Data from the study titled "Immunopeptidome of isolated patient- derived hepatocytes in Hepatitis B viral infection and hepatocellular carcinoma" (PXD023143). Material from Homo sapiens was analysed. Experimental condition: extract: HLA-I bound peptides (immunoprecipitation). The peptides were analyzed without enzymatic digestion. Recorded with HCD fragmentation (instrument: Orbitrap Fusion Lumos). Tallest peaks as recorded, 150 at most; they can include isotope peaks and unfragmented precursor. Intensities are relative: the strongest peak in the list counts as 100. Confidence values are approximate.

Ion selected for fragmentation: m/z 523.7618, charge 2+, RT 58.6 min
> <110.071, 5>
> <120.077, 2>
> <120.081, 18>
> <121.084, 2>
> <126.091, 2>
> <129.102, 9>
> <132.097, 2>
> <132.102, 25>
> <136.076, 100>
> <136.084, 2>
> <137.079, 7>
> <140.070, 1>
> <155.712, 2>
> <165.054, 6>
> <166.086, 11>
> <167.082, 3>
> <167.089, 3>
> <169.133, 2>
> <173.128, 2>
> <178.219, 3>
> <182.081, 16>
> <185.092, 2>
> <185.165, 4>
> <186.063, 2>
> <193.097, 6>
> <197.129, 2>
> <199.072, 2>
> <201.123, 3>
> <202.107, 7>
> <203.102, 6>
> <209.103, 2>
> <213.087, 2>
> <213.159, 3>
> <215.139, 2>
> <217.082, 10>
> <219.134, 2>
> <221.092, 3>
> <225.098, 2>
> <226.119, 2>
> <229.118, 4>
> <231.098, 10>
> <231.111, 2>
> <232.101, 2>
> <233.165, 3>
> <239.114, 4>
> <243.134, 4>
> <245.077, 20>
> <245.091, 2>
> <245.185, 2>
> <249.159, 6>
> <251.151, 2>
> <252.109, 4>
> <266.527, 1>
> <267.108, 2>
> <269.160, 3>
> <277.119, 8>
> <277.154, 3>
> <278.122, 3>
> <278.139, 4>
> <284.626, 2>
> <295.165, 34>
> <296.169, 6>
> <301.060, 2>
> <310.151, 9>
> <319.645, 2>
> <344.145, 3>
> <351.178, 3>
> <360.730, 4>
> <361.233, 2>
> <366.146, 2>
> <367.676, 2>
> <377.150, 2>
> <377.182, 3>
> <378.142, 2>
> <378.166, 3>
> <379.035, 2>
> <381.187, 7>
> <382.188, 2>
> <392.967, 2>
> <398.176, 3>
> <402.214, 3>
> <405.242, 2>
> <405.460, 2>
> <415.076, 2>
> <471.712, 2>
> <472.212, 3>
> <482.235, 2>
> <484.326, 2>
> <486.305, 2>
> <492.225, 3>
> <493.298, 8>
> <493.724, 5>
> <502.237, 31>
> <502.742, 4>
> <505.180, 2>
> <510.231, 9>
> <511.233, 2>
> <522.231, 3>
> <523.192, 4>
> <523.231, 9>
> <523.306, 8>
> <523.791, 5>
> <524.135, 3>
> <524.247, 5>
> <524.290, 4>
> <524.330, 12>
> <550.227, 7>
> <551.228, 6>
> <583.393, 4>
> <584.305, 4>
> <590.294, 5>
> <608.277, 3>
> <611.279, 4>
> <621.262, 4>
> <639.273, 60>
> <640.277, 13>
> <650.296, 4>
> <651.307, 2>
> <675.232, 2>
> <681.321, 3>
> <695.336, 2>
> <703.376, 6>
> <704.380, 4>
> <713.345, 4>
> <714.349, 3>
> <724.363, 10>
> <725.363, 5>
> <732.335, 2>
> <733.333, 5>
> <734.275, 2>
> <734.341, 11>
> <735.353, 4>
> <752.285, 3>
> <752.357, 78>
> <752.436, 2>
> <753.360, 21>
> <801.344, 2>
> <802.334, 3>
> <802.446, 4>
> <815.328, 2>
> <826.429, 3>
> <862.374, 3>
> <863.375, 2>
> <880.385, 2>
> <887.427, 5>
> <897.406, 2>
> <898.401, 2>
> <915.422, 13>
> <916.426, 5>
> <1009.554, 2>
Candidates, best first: {"THAAEELYL": "very high, 99%"}
PTMs: none; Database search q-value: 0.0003; Protein: Zinc finger protein 202 (ZNF202, O95125); Residues: 558-566; Protein's organism: Homo sapiens; Observed mass: 1045.509 Da; Order not shown by the fragments: T1-H2
Assignments: Imm-H (110.071); y1 (132.102); Imm-Y (136.076); Imm-Y 13C (137.079); internal-HA (209.103); internal-EL-28 (215.139); b2 (239.114); internal-EL (243.134); y2-18 (277.154); y2 (295.165); y2 13C (296.169); b3 (310.151); b7-18^2+ (367.676); b4 (381.187); b4 13C (382.188); a5 (482.235); b5-18 (492.225); b5 (510.231); b5 13C (511.233); a6 (611.279); b6-18 (621.262); b6 (639.273); b6 13C (640.277); a7 (724.363); a7 13C (725.363); b7-18 (734.341); b7 (752.357); b7 13C (753.360); a8 (887.427); b8-18 (897.406); b8 (915.422); b8 13C (916.426)